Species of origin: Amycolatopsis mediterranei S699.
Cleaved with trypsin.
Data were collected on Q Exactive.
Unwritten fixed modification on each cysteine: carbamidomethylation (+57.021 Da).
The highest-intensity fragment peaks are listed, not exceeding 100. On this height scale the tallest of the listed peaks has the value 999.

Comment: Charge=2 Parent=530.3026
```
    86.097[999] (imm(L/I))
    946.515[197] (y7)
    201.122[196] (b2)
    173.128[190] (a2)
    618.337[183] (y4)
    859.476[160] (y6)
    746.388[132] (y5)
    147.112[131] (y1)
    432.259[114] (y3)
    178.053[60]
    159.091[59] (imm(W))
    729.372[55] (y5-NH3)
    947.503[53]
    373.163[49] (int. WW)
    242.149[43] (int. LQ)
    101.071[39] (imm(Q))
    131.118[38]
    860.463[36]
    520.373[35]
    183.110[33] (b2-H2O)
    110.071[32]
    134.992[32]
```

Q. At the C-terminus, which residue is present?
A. K, lysine.

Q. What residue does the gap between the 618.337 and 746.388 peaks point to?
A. They sit 128.051 apart, and that matches glutamine (Q) (residue mass 128.059).

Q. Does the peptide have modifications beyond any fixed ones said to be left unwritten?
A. Nope.

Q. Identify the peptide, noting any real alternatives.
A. LSLQWWVK [firm, 99%]

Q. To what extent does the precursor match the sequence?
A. The error is -0.6 ppm, given a calculated m/z of 530.3029.

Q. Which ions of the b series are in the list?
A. b2.

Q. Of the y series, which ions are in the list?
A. y1, y3, y4, y5, y6 and y7.